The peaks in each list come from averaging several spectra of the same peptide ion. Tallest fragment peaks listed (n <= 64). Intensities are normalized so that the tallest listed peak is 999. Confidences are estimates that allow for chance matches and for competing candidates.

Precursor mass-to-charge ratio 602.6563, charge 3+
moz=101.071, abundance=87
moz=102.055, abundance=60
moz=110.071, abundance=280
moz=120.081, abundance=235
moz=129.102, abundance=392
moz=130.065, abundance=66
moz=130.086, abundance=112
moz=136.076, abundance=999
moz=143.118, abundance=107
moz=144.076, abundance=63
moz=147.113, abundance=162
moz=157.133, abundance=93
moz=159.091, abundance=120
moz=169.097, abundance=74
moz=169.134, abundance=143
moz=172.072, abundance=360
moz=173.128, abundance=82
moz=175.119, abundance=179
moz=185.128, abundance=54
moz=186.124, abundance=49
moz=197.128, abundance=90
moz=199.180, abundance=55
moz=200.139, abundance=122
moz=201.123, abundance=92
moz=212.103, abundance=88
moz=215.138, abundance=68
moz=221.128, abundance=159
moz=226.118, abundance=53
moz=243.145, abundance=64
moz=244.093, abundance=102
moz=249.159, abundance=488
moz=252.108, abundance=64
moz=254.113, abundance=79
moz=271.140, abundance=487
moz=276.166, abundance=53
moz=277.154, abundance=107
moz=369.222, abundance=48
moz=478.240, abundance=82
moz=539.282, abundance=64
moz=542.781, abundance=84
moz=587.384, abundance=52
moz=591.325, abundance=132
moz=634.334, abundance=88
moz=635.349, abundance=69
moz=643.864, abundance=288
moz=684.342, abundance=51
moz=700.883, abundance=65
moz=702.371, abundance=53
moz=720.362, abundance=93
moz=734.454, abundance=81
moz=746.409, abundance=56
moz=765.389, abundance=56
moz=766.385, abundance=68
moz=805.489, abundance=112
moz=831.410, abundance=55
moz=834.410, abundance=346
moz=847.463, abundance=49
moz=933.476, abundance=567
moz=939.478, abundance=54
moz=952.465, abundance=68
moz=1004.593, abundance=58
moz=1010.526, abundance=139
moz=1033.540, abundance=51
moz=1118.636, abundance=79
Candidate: YLENPANAQAFAQLKK - 99%
Modifications: none | Formula: C82H128N22O24 | Calculated mass: 1804.9472 Da | Share of listed intensity explained: 44% | Cleavages seen: 9 of 15 | Taxon: Escherichia coli
Marked peaks:
* 101.071 = immonium Q
* 102.055 = immonium E
* 120.081 = immonium F
* 129.102 = y1-H2O
* 130.086 = y1-NH3
* 136.076 = immonium Y
* 147.113 = y1
* 249.159 = a2
* 271.140 = internal AQA
* 277.154 = b2
* 587.384 = y5
* 635.349 = y12-NH3^2
* 643.864 = y12^2
* 700.883 = y13^2
* 734.454 = y6
* 805.489 = y7
* 1004.593 = y9
* 1118.636 = y10

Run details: Sample from Escherichia coli. Frag. method: HCD.